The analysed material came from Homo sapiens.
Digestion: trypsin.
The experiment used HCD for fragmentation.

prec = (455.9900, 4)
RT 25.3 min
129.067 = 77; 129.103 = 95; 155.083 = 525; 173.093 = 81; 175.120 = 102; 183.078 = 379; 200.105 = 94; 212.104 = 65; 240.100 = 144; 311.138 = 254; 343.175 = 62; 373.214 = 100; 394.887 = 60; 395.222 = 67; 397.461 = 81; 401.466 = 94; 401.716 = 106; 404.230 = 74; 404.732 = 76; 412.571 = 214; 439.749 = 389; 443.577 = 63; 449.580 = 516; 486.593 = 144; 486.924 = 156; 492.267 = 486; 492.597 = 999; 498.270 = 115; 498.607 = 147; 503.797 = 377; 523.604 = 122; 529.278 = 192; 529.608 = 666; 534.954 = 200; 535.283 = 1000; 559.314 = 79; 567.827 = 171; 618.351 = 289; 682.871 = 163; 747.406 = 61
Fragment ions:
175.12,y1 +R
404.23,y6++
439.75,y7++ +A
503.80,y8++ +K
567.83,y9++ +Q
618.35,y10++ +T
412.57,y10+++
682.87,y11++ +E
498.27,y12+++ +Q
395.22,y6-H2O++
559.31,y9-NH3++
183.08,b2-H2O
311.14,b3-H2O
173.09,a2
404.73,y6++ isotope
498.61,y12+++ isotope
Best match: EAQQETQKAALRYER, almost certain, 99%
Theoretical neutral mass: 1819.9177 Da
Matched intensity: 33%
Bond coverage: 8 of 14
Protein: SH3 domain-binding protein 5-like (SH3BP5L, Q7L8J4)
Protein positions: 125-139
Taxon: Homo sapiens